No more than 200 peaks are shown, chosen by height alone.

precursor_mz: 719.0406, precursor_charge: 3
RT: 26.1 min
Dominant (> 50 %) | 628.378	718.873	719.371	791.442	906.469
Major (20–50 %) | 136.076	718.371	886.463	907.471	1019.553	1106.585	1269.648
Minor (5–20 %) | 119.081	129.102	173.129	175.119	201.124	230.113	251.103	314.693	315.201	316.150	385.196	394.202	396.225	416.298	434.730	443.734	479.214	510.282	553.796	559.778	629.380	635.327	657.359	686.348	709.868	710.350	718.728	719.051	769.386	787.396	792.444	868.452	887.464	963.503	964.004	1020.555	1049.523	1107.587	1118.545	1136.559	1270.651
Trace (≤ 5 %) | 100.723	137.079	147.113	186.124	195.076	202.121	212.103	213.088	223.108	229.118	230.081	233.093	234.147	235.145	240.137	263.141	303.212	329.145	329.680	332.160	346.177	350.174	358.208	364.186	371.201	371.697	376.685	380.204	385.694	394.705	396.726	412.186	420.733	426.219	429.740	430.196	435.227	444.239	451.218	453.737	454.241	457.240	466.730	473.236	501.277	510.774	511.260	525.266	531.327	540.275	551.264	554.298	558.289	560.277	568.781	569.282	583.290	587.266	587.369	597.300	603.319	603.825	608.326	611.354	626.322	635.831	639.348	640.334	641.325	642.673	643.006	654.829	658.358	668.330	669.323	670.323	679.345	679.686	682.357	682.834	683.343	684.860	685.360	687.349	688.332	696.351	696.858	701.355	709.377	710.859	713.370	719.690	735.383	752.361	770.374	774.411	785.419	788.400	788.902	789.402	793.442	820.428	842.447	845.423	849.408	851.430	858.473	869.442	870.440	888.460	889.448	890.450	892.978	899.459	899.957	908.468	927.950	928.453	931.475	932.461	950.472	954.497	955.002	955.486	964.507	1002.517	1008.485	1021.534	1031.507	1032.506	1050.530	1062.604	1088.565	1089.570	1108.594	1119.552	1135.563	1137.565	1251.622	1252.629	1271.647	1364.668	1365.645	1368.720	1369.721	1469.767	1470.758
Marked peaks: 175.119 [y1 +R], 303.212 [y2 +K], 416.298 [y3 +L], 531.327 [y4 +D], 628.378 [y5 +P], 314.693 [y5 2+], 791.442 [y6 +Y], 396.225 [y6 2+], 906.469 [y7 +D], 453.737 [y7 2+], 1019.553 [y8 +I], 510.282 [y8 2+], 1106.585 [y9 +S], 553.796 [y9 2+], 1269.648 [y10 +Y], 635.327 [y10 2+], 1368.720 [y11 +V], 684.860 [y11 2+], 1469.767 [y12 +T], 735.383 [y12 2+], 899.459 [y15 2+ +DNV], 963.503 [y16 2+ +K], 642.673 [y16 3+], 685.360 [y17 3+ +Q], 230.113 [b2 +TQ], 358.208 [b3 +K], 473.236 [b4 +D], 686.348 [b6 +NV], 787.396 [b7 +T], 394.202 [b7 2+], 886.463 [b8 +V], 443.734 [b8 2+], 1049.523 [b9 +Y], 525.266 [b9 2+], 1136.559 [b10 +S], 568.781 [b10 2+], 1364.668 [b12 +ID], 682.834 [b12 2+], 611.354 [y5-NH3], 774.411 [y6-NH3], 889.448 [y7-NH3], 1002.517 [y8-NH3], 501.277 [y8-H2O 2+], 1088.565 [y9-H2O], 626.322 [y10-H2O 2+], 954.497 [y16-H2O 2+], 212.103 [b2-H2O], 213.088 [b2-NH3], 668.330 [b6-H2O], 669.323 [b6-NH3], 769.386 [b7-H2O], 770.374 [b7-NH3], 385.196 [b7-H2O 2+], 868.452 [b8-H2O], 869.442 [b8-NH3], 434.730 [b8-H2O 2+], 1031.507 [b9-H2O], 1118.545 [b10-H2O], 559.778 [b10-H2O 2+], 202.121 [a2], 858.473 [a8], 1021.534 [a9], 713.370 [precursor-NH3 3+], 173.129 [int VT-CO], 201.124 [int VT], 223.108 [int YS-CO], 229.118 [int ID], 233.093 [int YS-H2O], 235.145 [int VY-CO], 251.103 [int YS], 263.141 [int VY], 316.150 [int SID], 329.145 [int DNV], 332.160 [int VYS-H2O], 346.177 [int TVY-H2O], 350.174 [int VYS], 364.186 [int TVY], 451.218 [int TVYS], 457.240 [int KDNV], 479.214 [int YSID], 136.076 [imm(Y)], 137.079 [imm(Y) iso1], 385.694 [b7-H2O 2+ iso1], 394.705 [b7 2+ iso1], 396.726 [y6 2+ iso1], 435.227 [b8-H2O 2+ iso1], 444.239 [b8 2+ iso1], 454.241 [y7 2+ iso1], 554.298 [y9 2+ iso1], 560.277 [b10-H2O 2+ iso1], 569.282 [b10 2+ iso1], 629.380 [y5 iso1], 635.831 [y10 2+ iso1], 643.006 [y16 3+ iso1], 670.323 [b6-NH3 iso1], 687.349 [b6 iso1], 788.400 [b7 iso1], 789.402 [b7 iso2], 792.444 [y6 iso1], 793.442 [y6 iso2], 870.440 [b8-NH3 iso1], 887.464 [b8 iso1], 888.460 [b8 iso2], 890.450 [y7-NH3 iso1], 899.957 [y15 2+ iso1], 907.471 [y7 iso1], 908.468 [y7 iso2], 955.002 [y16-H2O 2+ iso1], 964.004 [y16 2+ iso1], 964.507 [y16 2+ iso2], 1020.555 [y8 iso1], 1032.506 [b9-H2O iso1], 1050.530 [b9 iso1], 1089.570 [y9-H2O iso1], 1107.587 [y9 iso1], 1108.594 [y9 iso2], 1119.552 [b10-H2O iso1], 1137.565 [b10 iso1], 1270.651 [y10 iso1], 1271.647 [y10 iso2], 1369.721 [y11 iso1], 1470.758 [y12 iso1]
Proposed sequence: TQKDNVTVYSIDYPDLKR (0.99)
Modifications: none | Elemental formula: C95H151N25O32 | Calculated mass: 2154.0957 Da | Error: +2.0 ppm | Backbone bonds with an ion: 16 of 17 | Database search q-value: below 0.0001 | Species: Cellulophaga lytica | Neutral mass: 2154.100 Da
Likely interfering peptide: EDGKYYVWYSK (2+), giving 147.113 [y1], 234.147 [y2], 430.196 [b4], 583.290 [y4], 682.357 [y5], 845.423 [y6], 1008.485 [y7]

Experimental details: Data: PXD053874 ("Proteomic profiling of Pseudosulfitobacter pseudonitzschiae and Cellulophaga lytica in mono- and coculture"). Organisms in this study: Cellulophaga lytica and Pseudosulfitobacter pseudonitzschiae. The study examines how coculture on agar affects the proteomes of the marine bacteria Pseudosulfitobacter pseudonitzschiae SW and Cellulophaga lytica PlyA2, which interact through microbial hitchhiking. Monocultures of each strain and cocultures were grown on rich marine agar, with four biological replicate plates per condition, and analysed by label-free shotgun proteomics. Sample details: material: cells from agar colonies; medium: RMAR agar (1.2% agar). The protease used was trypsin. Fragmentation was carried out by HCD, with Orbitrap Exploris 480 as the instrument.